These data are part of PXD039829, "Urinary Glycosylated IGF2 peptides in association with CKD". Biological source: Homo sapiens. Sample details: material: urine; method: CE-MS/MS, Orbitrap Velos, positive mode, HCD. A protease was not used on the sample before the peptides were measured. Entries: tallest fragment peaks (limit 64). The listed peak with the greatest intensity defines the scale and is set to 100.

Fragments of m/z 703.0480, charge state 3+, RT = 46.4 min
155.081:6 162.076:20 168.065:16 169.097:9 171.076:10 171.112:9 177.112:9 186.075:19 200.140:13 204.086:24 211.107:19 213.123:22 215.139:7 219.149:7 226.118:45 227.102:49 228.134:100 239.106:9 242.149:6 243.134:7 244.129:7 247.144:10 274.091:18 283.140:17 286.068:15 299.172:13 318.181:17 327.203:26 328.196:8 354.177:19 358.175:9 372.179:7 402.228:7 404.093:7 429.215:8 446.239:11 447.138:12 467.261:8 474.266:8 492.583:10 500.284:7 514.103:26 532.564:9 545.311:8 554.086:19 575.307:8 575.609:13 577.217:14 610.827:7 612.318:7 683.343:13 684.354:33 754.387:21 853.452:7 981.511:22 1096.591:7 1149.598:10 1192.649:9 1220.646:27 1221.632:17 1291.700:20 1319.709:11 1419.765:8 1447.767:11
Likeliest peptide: VQVFAPANALPARSEAAAVQP 90%
Modified residues: none; Chemical formula: C94H151N27O28; Calculated mass: 2106.1222 Da; Backbone bonds with an ion: 6 of 20; Source protein: Phosphoinositide-3-kinase-interacting protein 1 (PIK3IP1, Q96FE7); Species: Homo sapiens; Order taken from the database: V1-Q2, P6-L10, P11-V19, Q20-P21
Peak identities:
- 228.134: b2
- 227.102: y2-NH3
- 226.118: y2-H2O
- 327.203: b3
- 981.511: y10-H2O
- 754.387: y8-H2O
- 211.107: b2-NH3
- 354.177: internal APAN
- 283.140: internal PAN
- 318.181: internal VFA
- 299.172: internal NAL
- 200.140: a2
- 1447.767: y15-H2O
- 446.239: internal QVFA
- 1192.649: y12-NH3
- 467.261: internal PANAL
- 545.311: b5
- 474.266: b4
- 244.129: y2
- 1096.591: y11
- 242.149: internal AAV